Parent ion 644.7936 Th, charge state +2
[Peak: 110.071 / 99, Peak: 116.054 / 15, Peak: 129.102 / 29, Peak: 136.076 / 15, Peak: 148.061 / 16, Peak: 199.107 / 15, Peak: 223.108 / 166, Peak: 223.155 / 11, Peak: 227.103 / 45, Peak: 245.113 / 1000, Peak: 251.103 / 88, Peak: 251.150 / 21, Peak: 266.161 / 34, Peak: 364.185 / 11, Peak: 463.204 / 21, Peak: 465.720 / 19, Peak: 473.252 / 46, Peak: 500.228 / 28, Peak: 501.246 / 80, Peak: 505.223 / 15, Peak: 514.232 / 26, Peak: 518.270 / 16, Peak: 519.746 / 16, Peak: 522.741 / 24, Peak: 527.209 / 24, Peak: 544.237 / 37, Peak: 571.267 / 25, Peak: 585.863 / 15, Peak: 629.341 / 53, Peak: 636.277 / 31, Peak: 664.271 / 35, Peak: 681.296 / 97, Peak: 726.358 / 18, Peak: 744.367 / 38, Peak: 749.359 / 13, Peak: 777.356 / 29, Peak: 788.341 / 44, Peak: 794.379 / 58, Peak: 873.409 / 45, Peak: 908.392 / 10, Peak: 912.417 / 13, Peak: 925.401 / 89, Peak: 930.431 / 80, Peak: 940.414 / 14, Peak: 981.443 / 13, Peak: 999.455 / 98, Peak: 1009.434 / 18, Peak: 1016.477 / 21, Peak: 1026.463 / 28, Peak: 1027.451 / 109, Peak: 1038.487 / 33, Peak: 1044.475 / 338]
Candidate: SYLHKDEGNPE
Posterior probability: 0.99
Modified residues: none; Molecular formula: C55H81N15O21; Monoisotopic mass: 1287.5731 Da; Mass error: -0.4 ppm; Bonds covered: 9 of 10; Taxon: Homo sapiens; Observed mass: 1287.573 Da; Order taken from the database: S1-Y2
Peak labels: 110.07: Imm-H, 136.08: Imm-Y, 148.06: y1, 223.11: a2, 223.16: LH-CO internal, 227.10: y2-H2O, 245.11: y2, 251.10: b2, 251.15: LH internal, 266.16: HK internal, 364.19: b3, 463.20: y8^2+, 465.72: b8^2+, 473.25: a4, 501.25: b4, 514.23: b9-NH3^2+, 519.75: y9^2+, 522.74: b9^2+, 527.21: y5-H2O, 571.27: b10^2+, 629.34: b5, 636.28: p-NH3^2+, 726.36: b6-H2O, 744.37: b6, 788.34: y7, 873.41: b7, 912.42: b8-H2O, 925.40: y8, 930.43: b8, 1016.48: a9, 1026.46: b9-H2O, 1027.45: b9-NH3, 1038.49: y9, 1044.48: b9

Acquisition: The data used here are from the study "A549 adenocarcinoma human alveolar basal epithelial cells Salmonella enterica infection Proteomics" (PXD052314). Species in the dataset: Escherichia coli and Homo sapiens. The sample: strain: A549; material: cells. The spectra come from peptides that were not subjected to protease digestion. The measurements used Orbitrap Exploris 480 as the mass spectrometer and HCD for fragmentation.